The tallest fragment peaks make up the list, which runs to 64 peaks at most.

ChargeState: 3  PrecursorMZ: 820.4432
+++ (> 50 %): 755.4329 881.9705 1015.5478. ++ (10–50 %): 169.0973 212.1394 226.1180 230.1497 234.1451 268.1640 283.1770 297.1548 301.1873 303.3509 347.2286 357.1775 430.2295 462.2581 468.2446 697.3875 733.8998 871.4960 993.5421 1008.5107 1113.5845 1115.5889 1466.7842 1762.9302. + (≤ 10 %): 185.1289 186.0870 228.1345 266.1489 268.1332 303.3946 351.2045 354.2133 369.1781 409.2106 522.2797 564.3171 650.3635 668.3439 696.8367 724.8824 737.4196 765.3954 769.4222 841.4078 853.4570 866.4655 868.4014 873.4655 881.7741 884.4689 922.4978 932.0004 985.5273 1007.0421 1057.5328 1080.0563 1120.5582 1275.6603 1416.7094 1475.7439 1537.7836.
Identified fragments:
234.1451  y2
347.2286  y3
462.2581  y4
755.4329  y7
884.4689  y8
1113.5845  y10
1466.7842  y13
733.8998  y13(2+)
1762.9302  y16
881.9705  y16(2+)
1015.5478  y19(2+)
1115.5889  y21(2+)
230.1497  b2
301.1873  b3
430.2295  b4
697.3875  b7
922.4978  b9
993.5421  b10
737.4196  y7-18
866.4655  y8-18
1007.0421  y19-17(2+)
212.1394  b2-18
283.1770  b3-18
169.0973  int. PA
226.1180  int. PQ
268.1640  int. PAV
297.1548  int. PQA
354.2133  int. PQK
369.1781  int. AEPA
409.2106  int. PPVD
564.3171  int. PAVPQA
650.3635  int. PQAPQK
Peptide call: TKAEPAVPQAPQKTQEPPVDLSK
Certainty: almost certain
Modified residues: none; Theoretical neutral mass: 2458.3068 Da; Intensity explained: 72%; Bonds covered: 12 of 22; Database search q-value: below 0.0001; Precursor neutral mass: 2458.308 Da

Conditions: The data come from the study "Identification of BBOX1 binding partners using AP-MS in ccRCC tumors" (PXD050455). Sample organism: Homo sapiens. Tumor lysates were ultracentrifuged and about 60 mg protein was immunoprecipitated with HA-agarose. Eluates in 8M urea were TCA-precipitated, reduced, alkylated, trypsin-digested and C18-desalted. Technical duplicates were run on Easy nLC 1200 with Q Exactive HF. The sample: material: cell-derived xenograft tumor; extract: HA-agarose immunoprecipitate, tryptic digest. The digestion used trypsin. Instrument: Q Exactive HF; fragmentation: HCD.